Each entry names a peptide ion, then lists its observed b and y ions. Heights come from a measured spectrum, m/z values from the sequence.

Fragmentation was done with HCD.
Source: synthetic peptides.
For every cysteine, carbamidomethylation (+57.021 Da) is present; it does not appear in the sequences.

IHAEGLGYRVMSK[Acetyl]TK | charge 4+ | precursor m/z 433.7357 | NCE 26
147.113 3 "y1",
248.160 3 "y2",
251.150 8 "b2",
322.187 3 "b3",
418.266 1 "y3",
446.258 3 "y7++",
451.230 1 "b4",
499.264 2 "b9++",
505.298 5 "y4",
508.251 29 "b5",
527.789 11 "y8++",
548.799 2 "b10++",
556.300 100 "y9++",
612.842 2 "y10++",
621.336 2 "b6",
636.339 2 "y5",
641.353 2 "y11++",
735.407 1 "y6"

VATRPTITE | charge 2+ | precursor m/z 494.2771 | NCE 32
148.060 95 "y1",
171.113 27 "b2",
249.108 99 "y2",
428.262 17 "b4",
626.362 42 "b6",
739.446 100 "b7",
817.441 69 "y7",
840.494 36 "b8",
888.479 49 "y8"

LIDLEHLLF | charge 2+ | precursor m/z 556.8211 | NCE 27
166.086 100 "y1",
227.175 38 "b2",
279.170 17 "y2",
342.202 11 "b3",
417.740 11 "b7++",
721.388 43 "b6",
771.440 10 "y6",
834.472 32 "b7",
886.467 79 "y7",
947.556 27 "b8",
999.551 16 "y8"

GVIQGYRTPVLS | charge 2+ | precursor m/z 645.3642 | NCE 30
106.050 7 "y1",
157.097 17 "b2",
219.134 54 "y2",
270.181 34 "b3",
387.716 5 "b7++",
398.240 6 "b4",
415.255 9 "y4",
438.240 6 "b8++",
455.261 7 "b5",
486.767 26 "b9++",
510.777 5 "y9++",
536.301 12 "b10++",
592.843 7 "b11++",
672.404 14 "y6",
774.426 11 "b7",
835.467 20 "y7",
875.473 28 "b8",
892.489 100 "y8",
1020.547 66 "y9",
1071.595 89 "b10",
1133.631 11 "y10",
1184.679 5 "b11"

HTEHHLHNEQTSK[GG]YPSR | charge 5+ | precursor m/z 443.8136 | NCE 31
175.119 12 "y1",
180.106 11 "y3++",
239.114 8 "b2",
253.111 2 "b4++",
261.637 2 "y4++",
262.151 11 "y2",
298.144 2 "b7+++",
321.641 4 "b5++",
336.158 4 "b8+++",
359.204 100 "y3",
368.156 4 "b3",
379.172 7 "b9+++",
421.859 12 "b10+++",
446.712 10 "b7++",
503.734 8 "b8++",
505.215 7 "b4",
522.267 22 "y4",
568.255 16 "b9++",
632.284 11 "b10++",
642.274 4 "b5",
682.808 5 "b11++",
726.324 8 "b12++",
755.358 7 "b6"